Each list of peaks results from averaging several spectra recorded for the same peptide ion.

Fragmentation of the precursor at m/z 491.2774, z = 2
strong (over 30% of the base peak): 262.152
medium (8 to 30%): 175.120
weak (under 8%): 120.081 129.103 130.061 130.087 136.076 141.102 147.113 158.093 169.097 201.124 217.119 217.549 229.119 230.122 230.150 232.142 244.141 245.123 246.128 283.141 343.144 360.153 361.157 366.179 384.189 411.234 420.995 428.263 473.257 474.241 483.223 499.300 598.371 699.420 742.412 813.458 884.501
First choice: PANTVAPVGR - high
Mods: none
Chemical formula: C42H72N14O13
Monoisotopic mass: 980.5403 Da
Bonds covered: 8 of 9
Species: Escherichia coli
Residues whose order the peaks leave open: P7-V8
Peak assignments: 175.120 -> y1 | 158.093 -> y1-NH3 | 169.097 -> b2 | 499.300 -> y5 | 141.102 -> a2 | 813.458 -> y8 | 428.263 -> y4 | 598.371 -> y6 | 283.141 -> b3 | 884.501 -> y9 | 699.420 -> y7 | 411.234 -> y4-NH3 | 366.179 -> b4-H2O | 232.142 -> y2 | 384.189 -> b4

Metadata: Species sampled: Escherichia coli. How were the ions fragmented? By HCD.